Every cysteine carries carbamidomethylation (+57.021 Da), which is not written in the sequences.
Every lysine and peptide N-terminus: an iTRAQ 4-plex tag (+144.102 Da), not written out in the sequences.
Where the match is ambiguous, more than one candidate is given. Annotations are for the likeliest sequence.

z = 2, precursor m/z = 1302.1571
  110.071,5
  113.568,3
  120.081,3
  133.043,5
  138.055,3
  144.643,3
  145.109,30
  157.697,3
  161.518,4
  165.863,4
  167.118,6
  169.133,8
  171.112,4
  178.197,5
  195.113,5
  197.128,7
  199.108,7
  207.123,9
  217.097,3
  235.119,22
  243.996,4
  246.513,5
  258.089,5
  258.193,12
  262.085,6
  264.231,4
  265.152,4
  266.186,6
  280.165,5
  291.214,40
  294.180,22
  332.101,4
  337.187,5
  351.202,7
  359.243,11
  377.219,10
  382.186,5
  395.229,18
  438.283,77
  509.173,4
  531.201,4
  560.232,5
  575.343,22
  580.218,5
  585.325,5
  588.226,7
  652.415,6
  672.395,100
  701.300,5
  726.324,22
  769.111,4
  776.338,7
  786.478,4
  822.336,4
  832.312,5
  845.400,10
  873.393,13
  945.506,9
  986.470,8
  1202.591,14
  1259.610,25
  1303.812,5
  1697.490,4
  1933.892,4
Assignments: 291.214 is y1 +K, 438.283 is y2 +F, 575.343 is y3 +H, 672.395 is y4 +P, 945.506 is y6 +CL, 1202.591 is y8 +PC, 1259.610 is y9 +G, 258.193 is b1 +I, 359.243 is b2 +T, 652.415 is b5 +PPV, 1933.892 is y15-H2O, 167.118 is internal PP-CO, 169.133 is internal PV-CO, 171.112 is internal IG, 195.113 is internal PP, 197.128 is internal PV, 199.108 is internal TP, 207.123 is internal PH-CO, 235.119 is internal PH, 258.089 is internal PC, 262.085 is internal TC, 294.180 is internal PPV, 332.101 is internal CGN, 382.186 is internal PHF, 395.229 is internal TPPV, 531.201 is internal PCCL, 110.071 is imm(H), 120.081 is imm(F), 133.043 is imm(C(cam)), 145.109 is cleaved tag
Sequence: ITPPVTCGNFIGPCCLPHFK
Confidence: 99%
Modified residues: only the fixed ones
Formula: C112[13C]6H183N29[15N]2O29S3
Monoisotopic mass: 2602.3102 Da
Share of listed intensity explained: 72%
Cleavages seen: 10 of 19
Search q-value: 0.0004

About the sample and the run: Taxon: Mus musculus. Sample details: material: sperm; itraq mix: Cmtm4 knockout and wild type. Peptides were produced with trypsin as the protease. Instrument of acquisition: Q Exactive.